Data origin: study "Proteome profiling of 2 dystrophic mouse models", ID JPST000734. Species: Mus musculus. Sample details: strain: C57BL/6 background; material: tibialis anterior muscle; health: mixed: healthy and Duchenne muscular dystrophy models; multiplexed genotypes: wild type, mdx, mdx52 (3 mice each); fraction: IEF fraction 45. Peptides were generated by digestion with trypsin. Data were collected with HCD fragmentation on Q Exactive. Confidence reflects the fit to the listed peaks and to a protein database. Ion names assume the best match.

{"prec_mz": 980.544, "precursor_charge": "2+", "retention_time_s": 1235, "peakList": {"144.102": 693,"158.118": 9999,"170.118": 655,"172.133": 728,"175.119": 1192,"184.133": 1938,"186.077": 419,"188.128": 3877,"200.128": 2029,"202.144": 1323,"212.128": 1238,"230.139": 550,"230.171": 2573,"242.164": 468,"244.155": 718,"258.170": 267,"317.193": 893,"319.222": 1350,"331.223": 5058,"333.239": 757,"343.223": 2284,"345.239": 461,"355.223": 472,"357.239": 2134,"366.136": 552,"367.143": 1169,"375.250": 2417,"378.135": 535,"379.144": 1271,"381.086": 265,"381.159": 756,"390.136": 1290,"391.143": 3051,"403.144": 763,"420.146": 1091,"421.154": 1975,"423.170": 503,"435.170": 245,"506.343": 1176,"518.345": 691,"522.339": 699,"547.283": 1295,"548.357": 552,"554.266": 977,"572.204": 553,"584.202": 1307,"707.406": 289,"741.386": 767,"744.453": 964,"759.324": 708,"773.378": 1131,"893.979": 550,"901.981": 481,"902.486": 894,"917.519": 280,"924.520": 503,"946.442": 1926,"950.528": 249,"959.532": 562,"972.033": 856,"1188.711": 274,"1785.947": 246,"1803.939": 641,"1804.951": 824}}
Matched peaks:
175.119: y1
317.193: y3
547.283: y5
773.378: y7
744.453: y9²⁺
707.406: b8²⁺
1785.947: b12
972.033: p-NH3²⁺
230.171: whole tag
Ranking: {"(+42.01)-ATEEK(+229.16)K(+229.16)PETEAAR": "90%"}
Mods: acetylation on the N-terminus, a TMT 6/10/11-plex tag on K5 and a TMT 6/10/11-plex tag on K6
Chemical formula: C78[13C]8H144N20[15N]2O29
Explained intensity: 12%
Cleavages seen: 5 of 12
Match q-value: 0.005
Organism: Mus musculus
Precursor neutral mass: 1959.073 Da
Stretches of unproven order: A1-E4, P7-E8, T9-E10